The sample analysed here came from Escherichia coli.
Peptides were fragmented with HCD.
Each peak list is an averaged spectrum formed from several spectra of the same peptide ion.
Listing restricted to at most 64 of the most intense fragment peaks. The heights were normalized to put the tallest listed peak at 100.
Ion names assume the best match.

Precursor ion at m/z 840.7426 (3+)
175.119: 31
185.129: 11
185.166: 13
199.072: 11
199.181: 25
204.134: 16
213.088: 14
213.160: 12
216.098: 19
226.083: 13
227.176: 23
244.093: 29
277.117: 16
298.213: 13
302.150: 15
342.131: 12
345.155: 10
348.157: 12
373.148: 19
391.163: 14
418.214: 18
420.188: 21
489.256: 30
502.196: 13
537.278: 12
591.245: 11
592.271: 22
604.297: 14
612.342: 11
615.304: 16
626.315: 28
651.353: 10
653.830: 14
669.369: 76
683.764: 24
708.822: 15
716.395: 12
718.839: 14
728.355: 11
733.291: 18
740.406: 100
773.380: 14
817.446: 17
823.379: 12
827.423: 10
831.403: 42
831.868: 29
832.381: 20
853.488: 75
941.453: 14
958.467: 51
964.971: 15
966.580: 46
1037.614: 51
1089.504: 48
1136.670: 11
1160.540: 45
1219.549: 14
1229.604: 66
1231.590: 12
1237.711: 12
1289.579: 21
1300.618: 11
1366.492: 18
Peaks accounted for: 615.304 is y12^2; 716.395 is y7; 817.446 is y8; 1229.604 is y12
Plausible peptides:
* SSN[+0.9840]TASVVVLC[+57.0215]TAPDEATAQDLAAK (60%)